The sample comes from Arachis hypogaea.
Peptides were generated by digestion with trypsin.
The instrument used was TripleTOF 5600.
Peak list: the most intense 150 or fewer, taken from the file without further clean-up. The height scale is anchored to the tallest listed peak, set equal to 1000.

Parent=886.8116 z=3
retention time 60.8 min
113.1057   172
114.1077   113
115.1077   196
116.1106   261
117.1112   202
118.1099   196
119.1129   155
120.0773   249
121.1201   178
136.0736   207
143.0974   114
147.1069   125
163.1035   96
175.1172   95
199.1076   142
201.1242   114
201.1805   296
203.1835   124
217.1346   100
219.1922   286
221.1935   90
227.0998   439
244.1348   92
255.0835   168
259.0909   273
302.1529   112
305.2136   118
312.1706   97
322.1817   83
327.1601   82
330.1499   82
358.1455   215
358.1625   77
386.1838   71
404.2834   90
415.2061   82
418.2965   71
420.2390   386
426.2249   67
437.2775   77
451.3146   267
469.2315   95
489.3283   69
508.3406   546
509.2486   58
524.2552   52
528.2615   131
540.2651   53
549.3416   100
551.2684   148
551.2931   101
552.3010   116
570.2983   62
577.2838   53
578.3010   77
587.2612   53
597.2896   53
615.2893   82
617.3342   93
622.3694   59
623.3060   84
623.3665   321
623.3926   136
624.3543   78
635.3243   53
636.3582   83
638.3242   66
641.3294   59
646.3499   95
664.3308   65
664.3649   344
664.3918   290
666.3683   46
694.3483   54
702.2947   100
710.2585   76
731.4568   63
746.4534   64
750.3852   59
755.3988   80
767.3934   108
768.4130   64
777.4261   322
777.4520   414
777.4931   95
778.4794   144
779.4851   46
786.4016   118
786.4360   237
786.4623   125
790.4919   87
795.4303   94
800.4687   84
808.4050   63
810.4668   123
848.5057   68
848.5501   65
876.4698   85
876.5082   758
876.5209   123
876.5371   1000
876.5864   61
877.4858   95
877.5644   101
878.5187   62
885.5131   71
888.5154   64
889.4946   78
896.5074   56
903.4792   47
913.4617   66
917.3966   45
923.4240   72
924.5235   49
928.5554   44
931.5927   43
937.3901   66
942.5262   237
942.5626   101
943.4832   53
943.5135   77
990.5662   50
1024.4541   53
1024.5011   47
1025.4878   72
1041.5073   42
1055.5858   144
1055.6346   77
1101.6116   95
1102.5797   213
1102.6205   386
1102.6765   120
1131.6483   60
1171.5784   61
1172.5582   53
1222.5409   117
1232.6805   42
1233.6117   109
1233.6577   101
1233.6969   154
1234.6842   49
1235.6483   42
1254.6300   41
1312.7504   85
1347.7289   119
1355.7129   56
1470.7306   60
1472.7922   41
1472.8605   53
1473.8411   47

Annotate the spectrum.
[(451.3146, "y1+"), (508.3406, "y2+"), (623.3665, "y3+"), (786.4360, "y4+"), (942.5262, "y6+"), (1312.7504, "y10+"), (420.2390, "b1+"), (551.2931, "b2+"), (664.3649, "b3+"), (777.4520, "b4+"), (876.5209, "b5+"), (1102.6205, "b7+"), (1233.6577, "b8+"), (646.3499, "b3-H2O+"), (1472.7922, "b11-H2O+"), (302.1529, "int. MIG"), (358.1455, "int. PEM"), (136.0736, "imm(Y)"), (305.2136, "tag ion"), (113.1057, "reporter"), (114.1077, "reporter"), (115.1077, "reporter"), (116.1106, "reporter"), (117.1112, "reporter"), (118.1099, "reporter"), (119.1129, "reporter"), (121.1201, "reporter")]

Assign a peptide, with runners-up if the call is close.
[iTRAQ8plex]-N[Deamidated]MIIVPEMIGSIIGVYN[Deamidated]GK[iTRAQ8plex], 99%